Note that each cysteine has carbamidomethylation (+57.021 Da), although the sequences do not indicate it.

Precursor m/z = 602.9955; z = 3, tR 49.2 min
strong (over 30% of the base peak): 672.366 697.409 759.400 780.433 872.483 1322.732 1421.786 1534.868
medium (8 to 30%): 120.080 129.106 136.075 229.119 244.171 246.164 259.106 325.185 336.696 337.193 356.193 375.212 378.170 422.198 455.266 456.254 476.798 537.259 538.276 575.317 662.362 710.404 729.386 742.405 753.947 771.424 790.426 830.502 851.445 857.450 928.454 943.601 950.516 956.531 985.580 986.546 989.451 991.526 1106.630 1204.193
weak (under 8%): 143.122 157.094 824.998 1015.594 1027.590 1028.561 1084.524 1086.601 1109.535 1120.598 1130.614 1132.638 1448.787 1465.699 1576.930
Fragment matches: 456.254: y_4 | 780.433: y_7 +PQV | 950.516: y_9 +VA | 790.426: y_15²⁺ | 455.266: b_5 | 857.450: b_9 | 956.531: b_10 +V | 1448.787: b_15 | 120.080: immonium F
Putative peptide: VAGNIPTGFVAPQVPDPK (prob. 90%)
PTMs: none
Formula: C83H131N21O24
Bond coverage: 7 of 17
Observed mass: 1805.965 Da
Order not shown by the fragments: V1-G3, N4-I5, P6-F9, P12-V14, D16-K18

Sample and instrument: The protease used was trypsin.